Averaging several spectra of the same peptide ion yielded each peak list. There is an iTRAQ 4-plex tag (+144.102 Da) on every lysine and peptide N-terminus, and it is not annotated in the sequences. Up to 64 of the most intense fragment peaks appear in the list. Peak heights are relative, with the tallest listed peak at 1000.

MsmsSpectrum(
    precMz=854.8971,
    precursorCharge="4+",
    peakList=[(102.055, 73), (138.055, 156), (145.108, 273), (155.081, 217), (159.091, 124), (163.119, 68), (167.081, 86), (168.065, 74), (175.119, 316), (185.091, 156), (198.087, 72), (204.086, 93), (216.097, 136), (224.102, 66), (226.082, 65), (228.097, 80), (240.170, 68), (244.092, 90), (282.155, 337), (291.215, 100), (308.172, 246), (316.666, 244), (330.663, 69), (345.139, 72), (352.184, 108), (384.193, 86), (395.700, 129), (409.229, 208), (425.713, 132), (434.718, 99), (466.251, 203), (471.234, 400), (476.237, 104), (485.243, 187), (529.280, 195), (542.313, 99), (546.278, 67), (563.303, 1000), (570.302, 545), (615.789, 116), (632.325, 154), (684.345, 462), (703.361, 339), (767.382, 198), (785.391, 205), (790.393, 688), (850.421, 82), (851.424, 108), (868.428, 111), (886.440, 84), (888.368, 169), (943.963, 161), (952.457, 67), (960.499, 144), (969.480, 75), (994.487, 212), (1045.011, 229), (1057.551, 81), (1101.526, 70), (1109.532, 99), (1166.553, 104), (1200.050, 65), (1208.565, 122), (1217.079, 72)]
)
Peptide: YYVNTTTNETTWERPSSSPGISAS[+79.9663]PGPHR (almost certain, 99%)
PTMs: phosphorylation on S24; Explained intensity: 83%; Bond coverage: 14 of 28; Order not fixed by the main ion series: T7-N8, E9-R14, P15-G20, S22-S24, P27-H28
Assigned peaks: E immonium (102.055), whole tag (145.108), int(PG) (155.081), W immonium (159.091), int(PS-H2O) (167.081), y1 (175.119), int(PS) (185.091), int(NT-H2O) (198.087), int(NT) (216.097), int(NE-H2O) (226.082), int(NE) (244.092), y5++ (282.155), b1 (308.172), y6-H3PO4++ (316.666), int(TNE) (345.139), y7-H3PO4++ (352.184), y8-H3PO4++ (395.700), y3 (409.229), y4 (466.251), b2 (471.234), y11-H3PO4++ (529.280), a3 (542.313), y5-NH3 (546.278), y5 (563.303), b3 (570.302), y6-H3PO4 (632.325), b4 (684.345), y7-H3PO4 (703.361), b5-H2O (767.382), b5 (785.391), y8-H3PO4 (790.393), b6-H2O (868.428), b6 (886.440), y8 (888.368), b14++ (952.457), y10-H3PO4 (960.499), b7-H2O (969.480), y19-H3PO4++ (994.487), y20-H3PO4++ (1045.011), y11-H3PO4 (1057.551), b8 (1101.526), y21-H3PO4++ (1109.532), y22-H3PO4++ (1166.553), b20-NH3++ (1200.050), b20++ (1208.565), y23-H3PO4++ (1217.079)

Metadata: The sample material stems from Mus musculus. Tandem mass spectra were obtained by HCD.